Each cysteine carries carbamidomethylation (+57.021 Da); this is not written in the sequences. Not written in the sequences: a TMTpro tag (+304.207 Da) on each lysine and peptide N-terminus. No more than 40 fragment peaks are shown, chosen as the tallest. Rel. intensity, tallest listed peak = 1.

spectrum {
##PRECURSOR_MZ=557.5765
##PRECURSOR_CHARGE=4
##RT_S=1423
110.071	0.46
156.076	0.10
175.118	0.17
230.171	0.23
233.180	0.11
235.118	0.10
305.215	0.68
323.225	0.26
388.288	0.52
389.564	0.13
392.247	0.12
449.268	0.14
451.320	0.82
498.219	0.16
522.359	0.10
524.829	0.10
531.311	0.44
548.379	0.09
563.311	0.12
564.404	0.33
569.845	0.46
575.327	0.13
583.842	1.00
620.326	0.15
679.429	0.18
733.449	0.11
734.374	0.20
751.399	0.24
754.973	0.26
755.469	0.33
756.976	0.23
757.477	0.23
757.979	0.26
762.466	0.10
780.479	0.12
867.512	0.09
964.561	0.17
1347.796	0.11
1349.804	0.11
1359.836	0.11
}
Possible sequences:
1. SGNGNKPPSTDLK, probability 0.99
Monoisotopic mass: 2226.2790 Da | Precursor error: -0.9 ppm | Intensity explained: 51% | Bond coverage: 12 of 12 | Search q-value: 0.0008 | Protein match: Ras-related protein Rab-13 (RAB13, P51153) | Position in protein: 178-190 | Organism: Homo sapiens | Neutral mass: 2226.277 Da | Residues the ladder does not order: none
Fragment ions:
- y1, 451.32
- y2, 564.40
- y3, 679.43
- y4, 780.48
- y5, 867.51
- y6, 964.56
- y7^2+, 531.31
- b1, 392.25
- b2, 449.27
- b3, 563.31
- b4, 620.33
- b5, 734.37
- b6^2+, 583.84
- y4-18, 762.47
- b6-17^2+, 575.33
- int. PPSTD, 498.22
- intact tag, 305.22

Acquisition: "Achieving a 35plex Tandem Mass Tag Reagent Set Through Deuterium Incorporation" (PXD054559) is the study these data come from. The sample was obtained from Homo sapiens. Conditions of this sample: material: cells. Enzyme used for proteolysis: trypsin. Fragmentation technique: HCD.